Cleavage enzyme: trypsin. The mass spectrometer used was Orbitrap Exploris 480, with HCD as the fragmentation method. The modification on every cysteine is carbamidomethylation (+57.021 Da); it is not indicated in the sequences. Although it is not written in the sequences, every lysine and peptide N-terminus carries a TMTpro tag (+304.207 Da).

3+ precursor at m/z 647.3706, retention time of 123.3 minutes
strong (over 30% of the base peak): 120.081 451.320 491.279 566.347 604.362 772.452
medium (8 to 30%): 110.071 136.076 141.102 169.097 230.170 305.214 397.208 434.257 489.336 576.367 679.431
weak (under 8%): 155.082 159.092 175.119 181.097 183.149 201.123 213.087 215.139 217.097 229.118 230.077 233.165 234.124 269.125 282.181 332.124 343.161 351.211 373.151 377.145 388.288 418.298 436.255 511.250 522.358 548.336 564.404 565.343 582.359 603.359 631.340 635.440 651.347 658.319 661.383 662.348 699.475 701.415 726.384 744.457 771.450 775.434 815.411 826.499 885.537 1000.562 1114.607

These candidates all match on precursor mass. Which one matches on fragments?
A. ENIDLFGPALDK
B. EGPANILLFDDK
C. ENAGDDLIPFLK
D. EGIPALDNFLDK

Answer D: EGIPALDNFLDK. Matched b and y ions: 5 for A, 4 for B, 4 for C and 12 for D.

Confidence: almost certain
Marked peaks: {"Imm-F": 120.081, "internal-PA-CO": 141.102, "internal-PA": 169.097, "internal-LD-CO": 201.123, "internal-LD": 229.118, "internal-DN": 230.077, "internal-IPA": 282.181, "tag ion": 305.214, "internal-LDN": 343.161, "internal-DNF": 377.145, "internal-PALD": 397.208, "b1+": 434.257, "y1+": 451.320, "b2+": 491.279, "internal-PALDN": 511.250, "y2-H2O+": 548.336, "y2+": 566.347, "a3+": 576.367, "b3+": 604.362, "internal-PALDNF": 658.319, "y3+": 679.431, "b4+": 701.415, "a5+": 744.457, "b5+": 772.452, "y4+": 826.499, "b6+": 885.537, "b7+": 1000.562, "b8+": 1114.607}